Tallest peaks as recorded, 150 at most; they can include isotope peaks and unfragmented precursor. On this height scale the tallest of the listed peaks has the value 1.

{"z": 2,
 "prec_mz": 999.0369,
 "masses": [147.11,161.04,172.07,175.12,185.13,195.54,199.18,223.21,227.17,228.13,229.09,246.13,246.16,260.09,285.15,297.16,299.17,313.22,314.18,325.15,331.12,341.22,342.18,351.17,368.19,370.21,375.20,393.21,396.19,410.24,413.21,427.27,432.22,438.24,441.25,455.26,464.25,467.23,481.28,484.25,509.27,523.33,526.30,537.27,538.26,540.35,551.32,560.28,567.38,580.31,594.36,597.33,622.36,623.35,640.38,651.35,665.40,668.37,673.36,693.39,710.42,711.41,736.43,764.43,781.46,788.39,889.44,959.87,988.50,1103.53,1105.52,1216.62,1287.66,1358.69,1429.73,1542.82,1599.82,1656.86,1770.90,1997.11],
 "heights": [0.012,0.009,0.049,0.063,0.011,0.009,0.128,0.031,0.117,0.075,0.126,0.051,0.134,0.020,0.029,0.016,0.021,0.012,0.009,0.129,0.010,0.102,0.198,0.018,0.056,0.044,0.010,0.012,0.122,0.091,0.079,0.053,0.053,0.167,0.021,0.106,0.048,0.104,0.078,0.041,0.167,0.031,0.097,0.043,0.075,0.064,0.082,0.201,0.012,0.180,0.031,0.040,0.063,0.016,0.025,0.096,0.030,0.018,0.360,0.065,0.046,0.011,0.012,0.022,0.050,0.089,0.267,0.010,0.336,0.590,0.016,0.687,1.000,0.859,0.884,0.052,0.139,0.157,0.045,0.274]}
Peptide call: ILNGGLAAALDVTDLGAGEAR
Confidence: secure, 99%
Modifications: none | Chemical formula: C85H145N25O30 | Cleavages seen: 18 of 20 | Organism: Nitrososphaera viennensis | Observed mass: 1996.059 Da | Stretches of unproven order: G16-A17
What each peak is: 175.12 [y1], 246.16 [y2], 375.20 [y3], 432.22 [y4], 560.28 [y6], 673.36 [y7], 788.39 [y8], 889.44 [y9], 988.50 [y10], 1103.53 [y11], 1216.62 [y12], 1287.66 [y13], 1358.69 [y14], 1429.73 [y15], 1542.82 [y16], 1599.82 [y17], 1656.86 [y18], 1770.90 [y19], 227.17 [b2], 341.22 [b3], 455.26 [b5], 710.42 [b8], 781.46 [b9], 438.24 [b5-NH3], 551.32 [b6-NH3], 693.39 [b8-NH3], 764.43 [b9-NH3], 199.18 [a2], 313.22 [a3], 427.27 [a5], 172.07 [internal NG], 185.13 [internal LA], 228.13 [internal LN], 229.09 [internal NGG], 285.15 [internal LNG], 299.17 [internal GGLA], 342.18 [internal LNGG]

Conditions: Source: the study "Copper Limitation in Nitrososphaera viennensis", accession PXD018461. Organism of origin: Nitrososphaera viennensis EN76. Conditions of this sample: strain: EN76; material: cells; treatment: copper limitation (TETA chelator); time: 13 days; extract: TRIzol protein extract. Protease used: trypsin. Tandem mass spectra were obtained on Q Exactive Plus. The peak lists were processed by MaxQuant, which moves fragments of known charge to their 1+ m/z.